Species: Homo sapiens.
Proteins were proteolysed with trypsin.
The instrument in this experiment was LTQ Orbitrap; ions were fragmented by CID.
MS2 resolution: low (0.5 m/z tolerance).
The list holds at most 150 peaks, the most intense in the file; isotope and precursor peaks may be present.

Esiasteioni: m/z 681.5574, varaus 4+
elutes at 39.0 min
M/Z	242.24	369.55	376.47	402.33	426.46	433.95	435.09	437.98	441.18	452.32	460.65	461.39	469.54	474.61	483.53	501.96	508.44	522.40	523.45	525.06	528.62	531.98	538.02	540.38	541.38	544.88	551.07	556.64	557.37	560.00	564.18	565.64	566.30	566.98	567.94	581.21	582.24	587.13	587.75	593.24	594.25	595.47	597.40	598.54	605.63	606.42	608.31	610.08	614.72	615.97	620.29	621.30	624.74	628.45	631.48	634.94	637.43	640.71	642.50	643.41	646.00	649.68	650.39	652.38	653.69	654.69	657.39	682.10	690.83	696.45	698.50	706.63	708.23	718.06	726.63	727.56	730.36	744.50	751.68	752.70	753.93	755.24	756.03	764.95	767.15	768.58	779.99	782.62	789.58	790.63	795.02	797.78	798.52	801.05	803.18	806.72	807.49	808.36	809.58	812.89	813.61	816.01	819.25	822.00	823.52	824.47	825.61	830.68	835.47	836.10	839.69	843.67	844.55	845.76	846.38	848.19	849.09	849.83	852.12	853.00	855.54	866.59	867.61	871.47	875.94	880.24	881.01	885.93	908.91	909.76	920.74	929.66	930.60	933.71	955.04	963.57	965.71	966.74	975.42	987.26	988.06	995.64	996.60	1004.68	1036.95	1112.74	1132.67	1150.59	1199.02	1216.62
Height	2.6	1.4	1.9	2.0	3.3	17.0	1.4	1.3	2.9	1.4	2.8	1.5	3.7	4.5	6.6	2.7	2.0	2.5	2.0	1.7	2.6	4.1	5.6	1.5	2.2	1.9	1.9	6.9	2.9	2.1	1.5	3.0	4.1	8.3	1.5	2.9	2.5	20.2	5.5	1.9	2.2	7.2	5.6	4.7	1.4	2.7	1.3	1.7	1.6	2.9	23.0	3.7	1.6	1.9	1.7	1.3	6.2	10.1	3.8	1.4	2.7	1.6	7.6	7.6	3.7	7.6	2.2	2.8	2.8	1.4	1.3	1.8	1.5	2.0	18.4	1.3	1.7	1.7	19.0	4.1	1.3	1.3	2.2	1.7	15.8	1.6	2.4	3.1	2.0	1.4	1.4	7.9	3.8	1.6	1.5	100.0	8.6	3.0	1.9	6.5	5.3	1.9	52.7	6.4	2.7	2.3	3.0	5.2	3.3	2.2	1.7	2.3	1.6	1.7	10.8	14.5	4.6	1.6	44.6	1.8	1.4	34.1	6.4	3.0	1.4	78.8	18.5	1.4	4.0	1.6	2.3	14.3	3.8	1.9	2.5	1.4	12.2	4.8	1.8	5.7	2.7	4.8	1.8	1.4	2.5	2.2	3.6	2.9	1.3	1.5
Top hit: no reliable match
Neutral mass: 2722.200 Da